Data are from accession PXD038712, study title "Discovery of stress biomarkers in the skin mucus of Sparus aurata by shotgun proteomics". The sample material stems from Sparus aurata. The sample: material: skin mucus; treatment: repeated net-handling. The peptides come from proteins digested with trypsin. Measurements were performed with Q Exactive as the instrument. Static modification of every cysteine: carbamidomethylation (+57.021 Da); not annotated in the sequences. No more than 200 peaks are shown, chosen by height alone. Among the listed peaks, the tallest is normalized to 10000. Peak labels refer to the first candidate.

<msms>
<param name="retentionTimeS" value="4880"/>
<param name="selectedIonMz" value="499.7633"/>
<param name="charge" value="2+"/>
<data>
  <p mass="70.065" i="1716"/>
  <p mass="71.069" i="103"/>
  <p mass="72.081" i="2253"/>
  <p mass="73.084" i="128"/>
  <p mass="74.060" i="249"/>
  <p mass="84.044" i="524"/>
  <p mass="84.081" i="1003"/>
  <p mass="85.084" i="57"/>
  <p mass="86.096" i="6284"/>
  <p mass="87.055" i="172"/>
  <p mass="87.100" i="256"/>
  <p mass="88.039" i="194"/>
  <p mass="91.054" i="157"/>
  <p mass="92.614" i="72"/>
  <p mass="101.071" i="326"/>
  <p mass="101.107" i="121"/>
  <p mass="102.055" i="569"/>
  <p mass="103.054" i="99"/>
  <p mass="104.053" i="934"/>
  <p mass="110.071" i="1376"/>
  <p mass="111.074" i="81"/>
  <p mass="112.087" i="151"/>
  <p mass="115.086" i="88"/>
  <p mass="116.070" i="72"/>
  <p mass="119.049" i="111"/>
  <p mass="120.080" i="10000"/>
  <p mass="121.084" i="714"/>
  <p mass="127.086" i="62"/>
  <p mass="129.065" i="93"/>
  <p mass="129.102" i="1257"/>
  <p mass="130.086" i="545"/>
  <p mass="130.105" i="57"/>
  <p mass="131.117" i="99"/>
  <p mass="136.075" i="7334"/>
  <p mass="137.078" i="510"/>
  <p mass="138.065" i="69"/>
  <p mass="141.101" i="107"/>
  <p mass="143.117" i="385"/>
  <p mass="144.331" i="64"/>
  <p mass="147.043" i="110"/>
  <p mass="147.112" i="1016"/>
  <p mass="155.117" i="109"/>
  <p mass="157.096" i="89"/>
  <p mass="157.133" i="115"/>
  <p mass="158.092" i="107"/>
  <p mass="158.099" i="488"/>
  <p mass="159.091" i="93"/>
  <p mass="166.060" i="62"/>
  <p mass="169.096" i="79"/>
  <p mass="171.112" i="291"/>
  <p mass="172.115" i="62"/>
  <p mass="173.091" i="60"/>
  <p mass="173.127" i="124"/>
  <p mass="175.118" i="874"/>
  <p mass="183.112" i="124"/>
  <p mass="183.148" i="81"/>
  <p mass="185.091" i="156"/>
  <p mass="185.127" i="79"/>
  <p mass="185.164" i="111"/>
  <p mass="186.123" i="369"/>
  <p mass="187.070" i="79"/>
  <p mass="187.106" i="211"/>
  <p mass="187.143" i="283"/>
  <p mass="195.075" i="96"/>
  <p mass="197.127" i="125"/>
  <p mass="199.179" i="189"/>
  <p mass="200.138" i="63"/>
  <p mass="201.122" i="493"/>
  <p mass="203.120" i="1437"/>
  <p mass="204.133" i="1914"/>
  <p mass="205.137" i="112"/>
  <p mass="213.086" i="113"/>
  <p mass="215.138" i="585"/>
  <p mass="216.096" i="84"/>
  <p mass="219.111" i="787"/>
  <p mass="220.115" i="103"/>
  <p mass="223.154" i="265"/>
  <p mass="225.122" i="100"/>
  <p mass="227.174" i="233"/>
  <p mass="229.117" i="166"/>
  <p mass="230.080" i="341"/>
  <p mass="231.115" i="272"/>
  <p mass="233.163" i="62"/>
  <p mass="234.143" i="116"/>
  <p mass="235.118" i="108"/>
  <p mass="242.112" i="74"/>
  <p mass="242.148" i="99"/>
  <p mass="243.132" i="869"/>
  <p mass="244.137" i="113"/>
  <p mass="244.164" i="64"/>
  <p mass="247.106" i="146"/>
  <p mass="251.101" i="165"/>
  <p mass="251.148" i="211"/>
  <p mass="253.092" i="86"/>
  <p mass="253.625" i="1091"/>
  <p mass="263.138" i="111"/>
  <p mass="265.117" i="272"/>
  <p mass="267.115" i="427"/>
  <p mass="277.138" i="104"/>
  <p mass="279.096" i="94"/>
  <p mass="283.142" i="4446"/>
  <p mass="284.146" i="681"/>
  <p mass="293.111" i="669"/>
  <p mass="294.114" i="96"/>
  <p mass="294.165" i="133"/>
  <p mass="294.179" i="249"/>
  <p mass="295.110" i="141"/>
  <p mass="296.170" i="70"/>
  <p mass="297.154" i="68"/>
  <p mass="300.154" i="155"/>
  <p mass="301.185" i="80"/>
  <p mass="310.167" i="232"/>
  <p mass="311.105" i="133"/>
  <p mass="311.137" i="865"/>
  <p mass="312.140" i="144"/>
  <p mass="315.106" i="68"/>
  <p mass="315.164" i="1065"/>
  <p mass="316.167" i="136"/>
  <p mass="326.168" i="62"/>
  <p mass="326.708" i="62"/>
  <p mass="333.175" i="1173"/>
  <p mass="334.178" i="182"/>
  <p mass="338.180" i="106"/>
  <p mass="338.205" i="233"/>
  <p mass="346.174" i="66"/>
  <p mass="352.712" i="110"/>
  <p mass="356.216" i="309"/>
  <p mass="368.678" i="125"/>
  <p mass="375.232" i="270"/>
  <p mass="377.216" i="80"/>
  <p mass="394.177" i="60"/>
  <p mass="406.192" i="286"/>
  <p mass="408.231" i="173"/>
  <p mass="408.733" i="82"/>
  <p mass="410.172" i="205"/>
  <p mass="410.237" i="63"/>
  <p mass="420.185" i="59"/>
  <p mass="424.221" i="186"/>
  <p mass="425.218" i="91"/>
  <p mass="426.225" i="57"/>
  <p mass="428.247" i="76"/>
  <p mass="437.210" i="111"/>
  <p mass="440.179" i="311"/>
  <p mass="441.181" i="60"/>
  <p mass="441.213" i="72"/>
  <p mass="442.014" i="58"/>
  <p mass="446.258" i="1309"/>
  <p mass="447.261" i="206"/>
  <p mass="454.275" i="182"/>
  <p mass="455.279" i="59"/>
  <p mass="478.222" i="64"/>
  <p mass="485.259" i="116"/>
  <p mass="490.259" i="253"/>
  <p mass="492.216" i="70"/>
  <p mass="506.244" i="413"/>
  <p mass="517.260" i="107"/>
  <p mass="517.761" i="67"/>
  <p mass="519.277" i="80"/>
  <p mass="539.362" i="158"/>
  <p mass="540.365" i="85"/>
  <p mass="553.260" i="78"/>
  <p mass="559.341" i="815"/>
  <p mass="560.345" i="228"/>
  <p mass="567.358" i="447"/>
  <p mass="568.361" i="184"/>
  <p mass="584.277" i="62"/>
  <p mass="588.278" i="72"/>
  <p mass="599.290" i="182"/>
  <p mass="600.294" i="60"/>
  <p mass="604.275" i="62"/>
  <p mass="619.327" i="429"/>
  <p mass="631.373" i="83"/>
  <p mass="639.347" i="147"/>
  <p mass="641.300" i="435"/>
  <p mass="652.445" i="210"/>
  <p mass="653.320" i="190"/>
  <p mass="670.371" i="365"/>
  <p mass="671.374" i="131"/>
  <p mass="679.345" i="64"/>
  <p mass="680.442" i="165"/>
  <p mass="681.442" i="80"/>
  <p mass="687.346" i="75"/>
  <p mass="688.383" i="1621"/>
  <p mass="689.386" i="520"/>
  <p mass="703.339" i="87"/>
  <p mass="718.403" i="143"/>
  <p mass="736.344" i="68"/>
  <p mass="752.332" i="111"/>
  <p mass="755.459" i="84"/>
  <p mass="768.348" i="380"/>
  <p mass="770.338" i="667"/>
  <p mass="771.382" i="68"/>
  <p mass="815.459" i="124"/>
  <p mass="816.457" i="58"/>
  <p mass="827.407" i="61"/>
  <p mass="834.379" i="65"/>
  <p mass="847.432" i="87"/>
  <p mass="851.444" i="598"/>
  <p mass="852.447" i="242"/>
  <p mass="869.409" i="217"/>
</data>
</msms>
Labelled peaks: 84.044 = immonium E-18 | 84.081 = immonium K-17 | 85.084 = immonium K-17+i | 86.096 = immonium L/I | 87.100 = immonium L/I+i | 101.107 = immonium K | 102.055 = immonium E | 120.080 = immonium F | 121.084 = immonium F+i | 129.102 = y1-18 | 130.086 = y1-17 | 130.105 = y1-18+i | 136.075 = immonium Y | 137.078 = immonium Y+i | 147.112 = y1 | 186.123 = y2-18 | 187.070 = internal EG | 187.106 = y2-17 | 199.179 = internal IL-28 | 204.133 = y2 | 205.137 = y2+i | 215.138 = internal EI-28 | 225.122 = internal EI-18 | 227.174 = internal IL | 243.132 = internal EI | 244.137 = internal EI+i | 265.117 = internal YE-28 | 283.142 = a2 | 284.146 = a2+i | 293.111 = internal YE | 294.114 = internal YE+i | 300.154 = internal LEG | 311.137 = b2 | 312.140 = b2+i | 315.164 = y3-18 | 316.167 = y3-18+i | 333.175 = y3 | 334.178 = y3+i | 338.205 = internal EIL-18 | 356.216 = internal EIL | 406.192 = internal YEI | 428.247 = y4-18 | 440.179 = b3 | 441.181 = b3+i | 446.258 = y4 | 447.261 = y4+i | 485.259 = internal EILE | 519.277 = internal YEIL | 553.260 = b4 | 559.341 = y5 | 560.345 = y5+i | 670.371 = y6-18 | 671.374 = y6-18+i | 688.383 = y6 | 689.386 = y6+i | 851.444 = y7 | 852.447 = y7+i
Possible peptides:
1) FYEILEGK - almost certain, 99%
PTMs: none
Molecular formula: C48H71N9O14
Calculated mass: 997.5120 Da
Error: -0.0 ppm
Matched intensity: 64%
Organism: Sparus aurata
Observed mass: 997.512 Da
Order not shown by the fragments: none
Probably mixed in: HRPDLIDYDSLR (3+), giving 175.118 = y1 | 294.165 = b2 | 375.232 = y3 | 490.259 = y4 | 506.244 = b4 | 619.327 = b5 | 653.320 = y5 | 768.348 = y6 | 847.432 = b7